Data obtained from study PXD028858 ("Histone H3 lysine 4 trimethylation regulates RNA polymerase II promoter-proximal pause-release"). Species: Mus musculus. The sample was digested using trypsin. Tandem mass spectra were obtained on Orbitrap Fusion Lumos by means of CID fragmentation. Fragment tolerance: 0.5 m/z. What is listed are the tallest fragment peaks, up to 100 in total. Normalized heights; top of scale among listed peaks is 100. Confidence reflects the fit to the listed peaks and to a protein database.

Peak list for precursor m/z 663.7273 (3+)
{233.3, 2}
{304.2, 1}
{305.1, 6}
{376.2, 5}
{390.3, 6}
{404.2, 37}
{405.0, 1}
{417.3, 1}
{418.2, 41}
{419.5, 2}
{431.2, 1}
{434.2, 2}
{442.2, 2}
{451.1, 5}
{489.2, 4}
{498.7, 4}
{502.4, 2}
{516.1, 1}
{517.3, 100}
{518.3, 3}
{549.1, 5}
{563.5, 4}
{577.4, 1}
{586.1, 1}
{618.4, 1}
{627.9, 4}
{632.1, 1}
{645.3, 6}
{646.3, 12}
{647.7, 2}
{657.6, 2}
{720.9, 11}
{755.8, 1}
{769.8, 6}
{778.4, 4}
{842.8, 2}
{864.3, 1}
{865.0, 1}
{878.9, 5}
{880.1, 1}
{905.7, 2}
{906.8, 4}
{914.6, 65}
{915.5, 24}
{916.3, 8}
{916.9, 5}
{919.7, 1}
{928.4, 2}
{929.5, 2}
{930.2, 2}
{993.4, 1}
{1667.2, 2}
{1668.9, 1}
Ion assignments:
| m/z | ion |
|---|---|
| 451.1 | y1 |
| 563.5 | y4++ |
| 376.2 | y4+++ |
| 627.9 | y5++ |
| 720.9 | y7++ |
| 778.4 | y8++ |
| 549.1 | b2 |
Call: (+304.21)-EDSVEELK(+304.21)K(+304.21) (0.90)
Mods: a TMTpro tag on the N-terminus, a TMTpro tag on K8 and a TMTpro tag on K9
Formula: C69[13C]21H152N14[15N]6O28
Bonds covered: 5 of 8
Source protein: RNA polymerase II-associated protein 3 (Rpap3, Q9D706)
Precursor neutral mass: 1988.160 Da
Order taken from the database: S3-V4, E6-K8